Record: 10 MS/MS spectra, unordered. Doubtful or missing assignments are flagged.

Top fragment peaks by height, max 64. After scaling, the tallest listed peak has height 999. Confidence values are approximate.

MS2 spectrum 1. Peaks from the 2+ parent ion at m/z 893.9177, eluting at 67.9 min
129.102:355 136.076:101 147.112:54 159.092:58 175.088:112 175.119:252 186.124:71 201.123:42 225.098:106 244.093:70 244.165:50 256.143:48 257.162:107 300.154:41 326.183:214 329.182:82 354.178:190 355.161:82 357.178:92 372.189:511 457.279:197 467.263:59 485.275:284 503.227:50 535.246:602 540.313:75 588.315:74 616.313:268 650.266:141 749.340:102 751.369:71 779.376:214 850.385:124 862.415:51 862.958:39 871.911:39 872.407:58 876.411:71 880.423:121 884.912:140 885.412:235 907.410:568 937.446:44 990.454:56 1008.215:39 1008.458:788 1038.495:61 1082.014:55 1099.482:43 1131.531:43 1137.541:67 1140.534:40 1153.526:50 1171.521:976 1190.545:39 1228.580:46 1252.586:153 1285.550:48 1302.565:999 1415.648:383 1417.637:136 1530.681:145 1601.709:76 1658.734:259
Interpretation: KGADIMYTGTVDC[+71.0371]WR (0.75); or anything else (0.25)
Peak labels:
Imm-Y 136.076
Imm-W 159.092
y1 175.119
b2 186.124
int. TV 201.123
int. GAD 244.093
b3 257.162
int. ADI 300.154
b4-18 354.178
b4-17 355.161
int. GADI 357.178
b4 372.189
a5 457.279
b5-18 467.263
b5 485.275
y3 535.246
a6 588.315
b6 616.313
y4 650.266
y5 749.340
b7 779.376
y6 850.385
b8-18 862.415
b8 880.423
precursor-18(2+) 884.912
precursor-17(2+) 885.412
y7 907.410
b9 937.446
y8-18 990.454
y8 1008.458
b10 1038.495
y9 1171.521
b12 1252.586
y10 1302.565
y11 1415.648
y12 1530.681
y13 1601.709
y14 1658.734

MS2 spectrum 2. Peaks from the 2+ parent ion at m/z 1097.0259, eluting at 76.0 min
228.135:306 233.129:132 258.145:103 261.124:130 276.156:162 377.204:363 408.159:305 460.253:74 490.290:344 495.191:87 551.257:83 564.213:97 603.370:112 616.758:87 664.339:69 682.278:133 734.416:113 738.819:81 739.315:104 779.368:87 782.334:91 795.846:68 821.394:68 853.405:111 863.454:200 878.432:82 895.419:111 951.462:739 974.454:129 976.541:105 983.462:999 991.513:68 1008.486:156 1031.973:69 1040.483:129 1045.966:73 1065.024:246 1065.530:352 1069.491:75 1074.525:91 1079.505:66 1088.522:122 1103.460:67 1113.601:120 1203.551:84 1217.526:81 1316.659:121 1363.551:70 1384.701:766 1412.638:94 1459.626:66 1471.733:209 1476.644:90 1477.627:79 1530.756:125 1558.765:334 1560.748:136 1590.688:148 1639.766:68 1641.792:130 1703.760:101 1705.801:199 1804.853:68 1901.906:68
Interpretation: INPYM[+15.9949]SSPC[+71.0371]HIEMILTEK (0.75); or anything else (0.25)
Peak labels:
b2 228.135
int. PY-28 233.129
y2-18 258.145
int. PY 261.124
y2 276.156
y3 377.204
int. PYM[+15.9949] 408.159
y4 490.290
int. PYM[+15.9949]S 495.191
y5 603.370
y6 734.416
int. PC[+71.0371]HIEM 782.334
b13(2+) 795.846
y14(2+) 853.405
y7 863.454
y16-64(2+) 951.462
y16-18(2+) 974.454
y8 976.541
y16(2+) 983.462
y17-64(2+) 1008.486
y17-17(2+) 1031.973
y17(2+) 1040.483
precursor-64(2+) 1065.024
precursor-64(2+) 13C 1065.530
precursor-17(2+) 1088.522
y9 1113.601
y11 1384.701
b12 1459.626
y12 1471.733
y13 1558.765
b13 1590.688
b14-64 1639.766
y14-64 1641.792
b14 1703.760
y14 1705.801

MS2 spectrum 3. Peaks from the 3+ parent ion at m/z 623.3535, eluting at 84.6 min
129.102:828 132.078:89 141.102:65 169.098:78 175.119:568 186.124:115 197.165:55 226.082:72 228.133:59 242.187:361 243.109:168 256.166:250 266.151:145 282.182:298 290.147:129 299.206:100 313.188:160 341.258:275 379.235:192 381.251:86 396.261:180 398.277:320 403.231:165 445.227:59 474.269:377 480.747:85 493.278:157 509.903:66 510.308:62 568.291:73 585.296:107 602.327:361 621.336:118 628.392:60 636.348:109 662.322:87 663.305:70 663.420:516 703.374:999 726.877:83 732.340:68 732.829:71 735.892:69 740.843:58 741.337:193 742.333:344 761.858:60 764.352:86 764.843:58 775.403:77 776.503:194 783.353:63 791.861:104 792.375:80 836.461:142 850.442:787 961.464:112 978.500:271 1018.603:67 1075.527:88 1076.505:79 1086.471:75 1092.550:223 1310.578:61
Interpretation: [+57.0215]-LKVPPAINQFTQALDR (0.65); or LK[+57.0215]VPPAINQFTQALDR (0.05); or anything else (0.30)
Too few site-determining ions to place the modification firmly.
Peak labels, assuming the first:
b2-18(2+) 141.102
int. PA 169.098
y1 175.119
int. IN 228.133
int. NQ 243.109
int. PPA 266.151
b2-17 282.182
y2 290.147
b2 299.206
int. QAL 313.188
int. PPAI 379.235
b3-17 381.251
b3 398.277
y3 403.231
y4 474.269
y8-18(2+) 480.747
int. PPAIN 493.278
y5-17 585.296
y5 602.327
int. PPAINQ 621.336
b6 663.420
y6 703.374
y13-18(2+) 726.877
y13(2+) 735.892
b7 776.503
y7 850.442
y8-17 961.464
y8 978.500
b9 1018.603
y9-17 1075.527
y9 1092.550

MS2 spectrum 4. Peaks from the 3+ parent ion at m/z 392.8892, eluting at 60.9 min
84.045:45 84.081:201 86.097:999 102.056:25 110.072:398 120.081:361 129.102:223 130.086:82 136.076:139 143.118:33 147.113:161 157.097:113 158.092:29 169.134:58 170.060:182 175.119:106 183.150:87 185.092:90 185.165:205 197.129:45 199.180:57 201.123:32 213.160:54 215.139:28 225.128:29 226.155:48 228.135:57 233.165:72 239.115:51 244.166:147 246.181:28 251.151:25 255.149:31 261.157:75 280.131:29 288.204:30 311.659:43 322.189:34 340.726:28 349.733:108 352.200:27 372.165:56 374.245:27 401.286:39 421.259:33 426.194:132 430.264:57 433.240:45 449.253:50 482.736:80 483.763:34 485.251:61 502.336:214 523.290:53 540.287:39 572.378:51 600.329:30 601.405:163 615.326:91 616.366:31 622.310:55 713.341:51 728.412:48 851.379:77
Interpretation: PITHISFHPK (0.85); or anything else (0.15)
Peak labels:
Imm-K-17 84.081
Imm-L/I 86.097
Imm-H 110.072
Imm-F 120.081
y1-18 129.102
y1-17 130.086
y1 147.113
a2 183.150
int. IT-18 197.129
int. IS 201.123
int. IT 215.139
b4(2+) 225.128
y2-18 226.155
int. TH 239.115
y2 244.166
int. HI 251.151
int. ITH 352.200
int. SFH 372.165
a4 421.259
y7(2+) 433.240
b4 449.253
y8(2+) 483.763
int. HISF 485.251
y5 615.326
y6 728.412

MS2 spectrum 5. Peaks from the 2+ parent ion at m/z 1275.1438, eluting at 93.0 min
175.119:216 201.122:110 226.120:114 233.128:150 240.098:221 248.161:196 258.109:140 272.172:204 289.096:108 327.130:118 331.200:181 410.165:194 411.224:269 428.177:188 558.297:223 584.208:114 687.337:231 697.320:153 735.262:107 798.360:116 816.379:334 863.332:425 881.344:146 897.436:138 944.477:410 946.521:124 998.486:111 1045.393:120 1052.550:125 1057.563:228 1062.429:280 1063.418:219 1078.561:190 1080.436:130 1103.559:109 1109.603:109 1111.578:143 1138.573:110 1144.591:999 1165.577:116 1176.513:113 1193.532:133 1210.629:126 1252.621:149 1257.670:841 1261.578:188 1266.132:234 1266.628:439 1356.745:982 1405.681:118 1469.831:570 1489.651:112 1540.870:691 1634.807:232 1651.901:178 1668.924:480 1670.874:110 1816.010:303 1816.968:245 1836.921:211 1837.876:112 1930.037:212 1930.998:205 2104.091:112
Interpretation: EQSTC[+71.0371]NFQAIVISLKEEFYTK (0.90)
Peak labels:
int. IS 201.122
b2-18 240.098
y2 248.161
b2 258.109
int. C[+71.0371]N 289.096
b3-18 327.130
y3 411.224
b4-18 428.177
y4 558.297
y5 687.337
y6-18 798.360
y6 816.379
b7-18 863.332
b7 881.344
y7 944.477
y17(2+) 1052.550
y8 1057.563
b9-18 1062.429
b9-17 1063.418
b9 1080.436
y9 1144.591
b10-17 1176.513
b10 1193.532
y20(2+) 1210.629
y10 1257.670
precursor-18(2+) 1266.132
precursor-17(2+) 1266.628
y11 1356.745
b12 1405.681
y12 1469.831
y13 1540.870
y14-17 1651.901
y14 1668.924
y15 1816.010
y16 1930.037
y17 2104.091

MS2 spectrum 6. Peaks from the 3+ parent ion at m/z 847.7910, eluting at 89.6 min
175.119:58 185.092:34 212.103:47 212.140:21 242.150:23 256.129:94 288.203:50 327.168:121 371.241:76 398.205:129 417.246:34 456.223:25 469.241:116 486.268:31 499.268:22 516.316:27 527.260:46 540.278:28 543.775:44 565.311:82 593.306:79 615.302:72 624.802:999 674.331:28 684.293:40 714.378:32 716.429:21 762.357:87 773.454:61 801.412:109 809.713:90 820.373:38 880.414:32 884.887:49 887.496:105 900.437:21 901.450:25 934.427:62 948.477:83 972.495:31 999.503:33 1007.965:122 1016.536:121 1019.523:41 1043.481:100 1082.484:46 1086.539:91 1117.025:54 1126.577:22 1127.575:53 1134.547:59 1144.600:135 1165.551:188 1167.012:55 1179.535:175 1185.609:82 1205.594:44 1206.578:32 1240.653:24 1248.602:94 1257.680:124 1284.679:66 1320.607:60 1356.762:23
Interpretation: SVYAH[+57.0215]FPINVVIQENGSLVEIR (0.35); or [+57.0215]-SVYAHFPINVVIQENGSLVEIR (0.35); or anything else (0.30)
Too few site-determining ions to place the modification firmly.
Peak labels, assuming the first:
y1 175.119
y2 288.203
y3 417.246
y4 516.316
b9(2+) 543.775
b10(2+) 593.306
y6 716.429
b6 762.357
y7 773.454
y8 887.496
b17-17(2+) 948.477
b8 972.495
y9-17 999.503
y9 1016.536
b9 1086.539
y10-18 1126.577
b20(2+) 1127.575
y10 1144.600
b10 1185.609
y11-17 1240.653
y11 1257.680
b11 1284.679
y12 1356.762

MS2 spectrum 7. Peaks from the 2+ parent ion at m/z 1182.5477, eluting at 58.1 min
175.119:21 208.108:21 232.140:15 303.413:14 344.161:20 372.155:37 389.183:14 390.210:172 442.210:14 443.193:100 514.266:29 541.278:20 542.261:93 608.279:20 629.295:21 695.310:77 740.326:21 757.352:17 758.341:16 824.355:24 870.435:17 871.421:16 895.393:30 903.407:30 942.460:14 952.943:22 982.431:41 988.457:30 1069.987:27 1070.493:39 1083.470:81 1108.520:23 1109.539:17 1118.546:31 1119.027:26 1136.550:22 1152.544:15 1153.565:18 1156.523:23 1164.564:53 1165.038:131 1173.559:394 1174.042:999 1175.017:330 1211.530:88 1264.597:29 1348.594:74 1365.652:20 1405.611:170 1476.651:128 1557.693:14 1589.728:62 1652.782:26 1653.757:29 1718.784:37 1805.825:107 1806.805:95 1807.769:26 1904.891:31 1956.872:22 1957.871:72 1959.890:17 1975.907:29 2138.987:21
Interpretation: QPYAVSELAGHQTSAESW[+31.9898]GTGR (0.90)
Peak labels:
y1 175.119
b2-18 208.108
y2 232.140
b3-17 372.155
b3 389.183
y4 390.210
b4-18 442.210
b4-17 443.193
b5-18 541.278
b5-17 542.261
y5 608.279
b6-17 629.295
y6 695.310
b7-18 757.352
b7-17 758.341
y7 824.355
b8-18 870.435
b8-17 871.421
y8 895.393
y17(2+) 903.407
b9-17 942.460
y18(2+) 952.943
y9 982.431
y19(2+) 988.457
y20(2+) 1069.987
y20(2+) 13C 1070.493
y10 1083.470
b11-17 1136.550
b11 1153.565
precursor-17(2+) 1174.042
y11 1211.530
b12-17 1264.597
y12 1348.594
b13-17 1365.652
y13 1405.611
y14 1476.651
y15 1589.728
y16 1718.784
y17 1805.825
y18 1904.891
b18-18 1956.872
b18-17 1957.871
y19 1975.907
y20 2138.987

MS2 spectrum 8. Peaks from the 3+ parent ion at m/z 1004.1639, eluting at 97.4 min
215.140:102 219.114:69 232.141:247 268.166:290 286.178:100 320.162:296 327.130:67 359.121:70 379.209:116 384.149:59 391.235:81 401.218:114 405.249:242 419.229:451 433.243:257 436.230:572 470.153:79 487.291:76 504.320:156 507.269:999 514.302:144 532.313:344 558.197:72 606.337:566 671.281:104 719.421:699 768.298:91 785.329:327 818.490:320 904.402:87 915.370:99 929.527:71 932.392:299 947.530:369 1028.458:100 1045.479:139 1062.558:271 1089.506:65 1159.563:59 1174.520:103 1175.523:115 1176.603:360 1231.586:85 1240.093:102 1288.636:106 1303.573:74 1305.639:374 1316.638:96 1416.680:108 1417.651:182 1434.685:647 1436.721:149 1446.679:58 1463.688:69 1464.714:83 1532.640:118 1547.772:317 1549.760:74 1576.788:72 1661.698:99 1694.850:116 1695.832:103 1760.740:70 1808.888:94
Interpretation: unassigned

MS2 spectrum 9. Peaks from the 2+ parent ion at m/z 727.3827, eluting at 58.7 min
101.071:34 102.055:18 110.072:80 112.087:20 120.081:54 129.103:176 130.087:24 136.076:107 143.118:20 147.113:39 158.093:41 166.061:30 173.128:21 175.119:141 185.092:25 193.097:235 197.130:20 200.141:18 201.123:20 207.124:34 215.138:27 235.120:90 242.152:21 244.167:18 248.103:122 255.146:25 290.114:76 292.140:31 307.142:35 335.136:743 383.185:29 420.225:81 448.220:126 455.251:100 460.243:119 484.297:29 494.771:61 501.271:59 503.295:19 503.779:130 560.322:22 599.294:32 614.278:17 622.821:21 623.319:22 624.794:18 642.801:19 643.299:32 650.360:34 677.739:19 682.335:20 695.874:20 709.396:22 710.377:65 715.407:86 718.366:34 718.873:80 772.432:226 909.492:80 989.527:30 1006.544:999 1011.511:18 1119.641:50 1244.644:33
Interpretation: [+57.0215]-YNIPHGPVVGSTR (0.70); or anything else (0.30)
Peak labels:
Imm-H 110.072
Imm-R-17 112.087
Imm-Y 136.076
y1-17 158.093
y1 175.119
a1 193.097
int. PV 197.130
int. PH-28 207.124
int. PH 235.120
int. PHG 292.140
a2 307.142
b2 335.136
y4 420.225
b3 448.220
y9(2+) 455.251
y10-18(2+) 494.771
y5-18 501.271
y10(2+) 503.779
y11(2+) 560.322
b5 682.335
y7 715.407
precursor-18(2+) 718.366
precursor-17(2+) 718.873
y8 772.432
y9 909.492
y10-17 989.527
y10 1006.544
y11 1119.641

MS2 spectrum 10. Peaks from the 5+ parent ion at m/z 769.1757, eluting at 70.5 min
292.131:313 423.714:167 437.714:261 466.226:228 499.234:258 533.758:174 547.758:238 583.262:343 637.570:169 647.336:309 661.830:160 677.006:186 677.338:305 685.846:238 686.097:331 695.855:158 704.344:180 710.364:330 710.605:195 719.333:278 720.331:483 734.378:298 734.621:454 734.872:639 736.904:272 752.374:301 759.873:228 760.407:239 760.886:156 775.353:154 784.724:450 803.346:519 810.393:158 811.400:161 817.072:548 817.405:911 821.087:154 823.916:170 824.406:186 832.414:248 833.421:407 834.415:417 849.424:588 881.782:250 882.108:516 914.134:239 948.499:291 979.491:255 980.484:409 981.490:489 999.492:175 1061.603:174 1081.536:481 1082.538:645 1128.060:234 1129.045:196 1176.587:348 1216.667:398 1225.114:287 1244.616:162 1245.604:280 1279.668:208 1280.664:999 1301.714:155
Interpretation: YGPQYGHPPPPPPPPEYGPHADSPVLM[+57.0215]VYGLDQSK (0.20); or YGPQYGHPPPPPPPPEYGPH[+57.0215]ADSPVLMVYGLDQSK (0.10); or YGPQYGHPPPPPPPPE[+57.0215]YGPHADSPVLMVYGLDQSK (0.05); or anything else (0.65)
Too few site-determining ions to place the modification firmly.
Peak labels, assuming the first:
b9(2+) 499.234
b10(2+) 547.758
y6 647.336
a7 775.353
b7 803.346
y7 810.393
y7 13C 811.400
y27(3+) 981.490

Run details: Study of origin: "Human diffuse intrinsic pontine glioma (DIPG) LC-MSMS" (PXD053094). The biological material was derived from Homo sapiens. The study examines how H3.3K27M oncohistones drive CREB5/ID1 expression to sustain stem-like states in diffuse intrinsic pontine glioma cells, and how CREB5 cooperates with BRG1. Flag-tag immunoprecipitation coupled with mass spectrometry was used to identify interaction partners of a Flag-tagged bait, compared with an empty-vector control. Whole-cell lysates of DIPG cells immunoprecipitated with anti-Flag affinity gel, eluates run on SDS-PAGE, Coomassie-stained bands excised, in-gel digested and analysed by LC-MS/MS on a Q Exactive HF; database search against human UniProt at 1% FDR. The sample: material: anti-Flag immunoprecipitate from whole-cell lysate; extract: Flag affinity pull-down, SDS-PAGE gel bands. The protease used was trypsin. Instrument used: Q Exactive HF. Fragmentation used: HCD.